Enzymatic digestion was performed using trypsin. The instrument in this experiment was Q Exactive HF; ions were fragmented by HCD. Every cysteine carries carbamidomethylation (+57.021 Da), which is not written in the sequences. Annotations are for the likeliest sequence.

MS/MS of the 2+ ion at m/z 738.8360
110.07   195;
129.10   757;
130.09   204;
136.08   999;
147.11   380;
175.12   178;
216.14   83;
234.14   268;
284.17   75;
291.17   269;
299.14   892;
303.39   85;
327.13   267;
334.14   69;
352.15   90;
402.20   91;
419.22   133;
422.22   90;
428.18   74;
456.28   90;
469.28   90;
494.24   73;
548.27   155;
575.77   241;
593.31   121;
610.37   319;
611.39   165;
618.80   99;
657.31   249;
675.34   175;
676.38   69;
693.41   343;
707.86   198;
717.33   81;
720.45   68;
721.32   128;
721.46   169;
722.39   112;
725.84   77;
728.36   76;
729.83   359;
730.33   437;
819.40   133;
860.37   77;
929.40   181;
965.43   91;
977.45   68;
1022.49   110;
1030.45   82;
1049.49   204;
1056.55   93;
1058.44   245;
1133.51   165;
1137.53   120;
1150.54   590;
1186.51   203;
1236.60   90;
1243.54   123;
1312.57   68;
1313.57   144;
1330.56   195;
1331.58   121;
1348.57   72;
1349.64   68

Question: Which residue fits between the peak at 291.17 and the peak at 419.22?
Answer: Subtraction gives 128.05, which matches the residue mass of glutamine (Q) (128.06).

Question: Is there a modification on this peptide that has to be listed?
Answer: No, nothing to report.

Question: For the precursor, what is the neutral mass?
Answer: M = (m/z − 1.00728) × 2 = 1475.657 Da.

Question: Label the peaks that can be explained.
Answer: 147.11 is y1; 234.14 is y2; 291.17 is y3; 419.22 is y4; 548.27 is y5; 819.40 is y7; 1049.49 is y9; 1150.54 is y10; 575.77 is y10²⁺; 657.31 is y11²⁺; 327.13 is b2; 428.18 is b3; 929.40 is b7; 1058.44 is b8; 1186.51 is b9; 1243.54 is b10; 1330.56 is b11; 129.10 is y1-H2O; 130.09 is y1-NH3; 216.14 is y2-H2O; 402.20 is y4-NH3; 1133.51 is y10-NH3; 1312.57 is b11-H2O; 299.14 is a2; 1030.45 is a8; 729.83 is precursor-H2O²⁺; 730.33 is precursor-NH3²⁺; 136.08 is immonium Y

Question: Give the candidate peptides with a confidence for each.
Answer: YYTTERDEQGSK (99%)